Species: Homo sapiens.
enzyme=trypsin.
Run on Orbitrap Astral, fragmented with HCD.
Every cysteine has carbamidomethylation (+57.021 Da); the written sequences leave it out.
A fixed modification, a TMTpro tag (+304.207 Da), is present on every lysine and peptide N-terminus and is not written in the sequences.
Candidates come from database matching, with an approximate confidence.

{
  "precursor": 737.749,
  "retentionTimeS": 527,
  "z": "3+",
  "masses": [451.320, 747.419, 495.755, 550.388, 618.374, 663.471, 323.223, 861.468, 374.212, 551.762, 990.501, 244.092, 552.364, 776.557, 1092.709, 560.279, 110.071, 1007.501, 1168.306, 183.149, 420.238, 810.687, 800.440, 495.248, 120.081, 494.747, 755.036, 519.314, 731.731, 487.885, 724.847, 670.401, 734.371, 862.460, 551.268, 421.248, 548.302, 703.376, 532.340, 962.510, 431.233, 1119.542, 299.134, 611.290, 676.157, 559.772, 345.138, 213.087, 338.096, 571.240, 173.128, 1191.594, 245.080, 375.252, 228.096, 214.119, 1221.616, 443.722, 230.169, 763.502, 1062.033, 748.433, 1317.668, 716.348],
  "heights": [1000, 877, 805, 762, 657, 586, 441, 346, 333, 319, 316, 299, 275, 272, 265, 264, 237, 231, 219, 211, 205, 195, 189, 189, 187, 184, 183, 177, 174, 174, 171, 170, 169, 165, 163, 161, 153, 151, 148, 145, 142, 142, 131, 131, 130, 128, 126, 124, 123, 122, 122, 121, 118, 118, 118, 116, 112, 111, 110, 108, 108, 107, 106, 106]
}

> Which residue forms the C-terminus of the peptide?
Lysine, symbol K.

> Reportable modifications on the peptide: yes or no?
None to report.

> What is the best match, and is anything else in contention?
DVVENEEASASIIVK
Estimated confidence: firm

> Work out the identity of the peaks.
* 420.238 = b_1
* 451.320 = y_1
* 519.314 = b_2
* 550.388 = y_2
* 618.374 = b_3
* 663.471 = y_3
* 747.419 = b_4
* 776.557 = y_4
* 861.468 = b_5
* 962.510 = a_6
* 990.501 = b_6
* 1092.709 = y_8
* 1119.542 = b_7

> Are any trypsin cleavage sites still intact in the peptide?
None present.

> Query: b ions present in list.
b1, b2, b3, b4, b5, b6 and b7.

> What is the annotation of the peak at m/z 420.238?
m/z 420.238 is b_1: the first residue (D), charge 1+.